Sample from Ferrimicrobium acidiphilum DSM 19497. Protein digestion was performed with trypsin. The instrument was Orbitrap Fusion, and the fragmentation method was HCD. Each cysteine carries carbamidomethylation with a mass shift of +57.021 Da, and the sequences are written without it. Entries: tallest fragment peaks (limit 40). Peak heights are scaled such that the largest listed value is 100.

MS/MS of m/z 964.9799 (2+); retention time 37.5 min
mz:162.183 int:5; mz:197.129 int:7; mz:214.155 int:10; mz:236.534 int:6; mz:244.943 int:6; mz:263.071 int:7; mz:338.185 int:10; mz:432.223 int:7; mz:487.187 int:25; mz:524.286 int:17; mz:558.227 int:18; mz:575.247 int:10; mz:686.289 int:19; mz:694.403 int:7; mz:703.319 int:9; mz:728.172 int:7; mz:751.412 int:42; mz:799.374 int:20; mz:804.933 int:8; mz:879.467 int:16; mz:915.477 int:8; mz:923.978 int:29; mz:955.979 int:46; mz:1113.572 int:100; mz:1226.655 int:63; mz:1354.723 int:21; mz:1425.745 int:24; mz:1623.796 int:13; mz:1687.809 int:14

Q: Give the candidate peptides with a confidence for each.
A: QLDM(+15.99)AQIFSQGGISVYR (almost certain, 99%)

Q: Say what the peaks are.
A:
214.16,a2
263.07,internal DM(+15.99)
338.19,y2
487.19,b4-NH3
524.29,y4
558.23,b5-NH3
575.25,b5
686.29,b6-NH3
703.32,b6
751.41,y7
799.37,b7-NH3
879.47,y8
955.98,precursor-H2O++
1113.57,y10
1226.66,y11
1354.72,y12
1425.75,y13
1687.81,y15

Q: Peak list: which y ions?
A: y2, y4, y7, y8, y10, y11, y12, y13 and y15.